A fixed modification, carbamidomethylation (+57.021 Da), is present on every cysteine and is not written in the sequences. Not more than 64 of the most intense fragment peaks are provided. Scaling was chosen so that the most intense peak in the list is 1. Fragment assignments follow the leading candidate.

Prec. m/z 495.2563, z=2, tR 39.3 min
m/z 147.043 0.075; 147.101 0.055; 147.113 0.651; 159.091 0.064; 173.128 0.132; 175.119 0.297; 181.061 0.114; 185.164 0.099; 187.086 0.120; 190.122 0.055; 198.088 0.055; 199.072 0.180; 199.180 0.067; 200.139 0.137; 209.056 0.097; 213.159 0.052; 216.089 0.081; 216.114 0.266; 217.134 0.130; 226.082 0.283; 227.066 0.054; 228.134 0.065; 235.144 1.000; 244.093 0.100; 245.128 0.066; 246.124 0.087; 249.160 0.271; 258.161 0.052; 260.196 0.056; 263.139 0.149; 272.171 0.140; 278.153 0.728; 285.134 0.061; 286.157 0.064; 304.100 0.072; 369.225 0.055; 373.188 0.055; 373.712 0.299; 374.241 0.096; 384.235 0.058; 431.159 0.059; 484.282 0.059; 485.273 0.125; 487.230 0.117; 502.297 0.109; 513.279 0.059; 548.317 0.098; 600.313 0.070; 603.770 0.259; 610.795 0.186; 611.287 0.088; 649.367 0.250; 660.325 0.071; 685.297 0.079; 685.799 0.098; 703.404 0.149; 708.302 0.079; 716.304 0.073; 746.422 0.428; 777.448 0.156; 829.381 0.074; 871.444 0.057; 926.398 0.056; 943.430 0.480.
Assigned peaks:
* 147.113 = y1 +K
* 260.196 = y2 +L
* 374.241 = y3 +N
* 502.297 = y4 +Q
* 649.367 = y5 +F
* 746.422 = y6 +P
* 373.712 = y6++
* 244.093 = b2 +EN
* 485.273 = y4-NH3
* 226.082 = b2-H2O
* 227.066 = b2-NH3
* 373.188 = internal-PFQ
* 487.230 = internal-NPFQ
* 600.313 = internal-PFQNL
Peptide matches:
* ENPFQNLK (prob. 0.99)
Chemical formula: C44H68N12O14
Calculated mass: 988.4978 Da
Precursor mass error: +0.3 ppm
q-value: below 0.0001
Protein: TP53-binding protein 1 (TP53BP1, E1BDS6)
Residues: 1860-1867
Residues the ladder does not order: E1-N2

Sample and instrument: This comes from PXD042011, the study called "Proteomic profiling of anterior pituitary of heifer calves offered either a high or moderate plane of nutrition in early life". Organism of origin: Bos taurus. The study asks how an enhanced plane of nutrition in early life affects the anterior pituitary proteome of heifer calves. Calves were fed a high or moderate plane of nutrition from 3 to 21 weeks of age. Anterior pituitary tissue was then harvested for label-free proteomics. Experimental condition: material: anterior pituitary; time: 21 weeks of age. Digestion protease: trypsin. How were the spectra acquired? On Q Exactive HF, using HCD.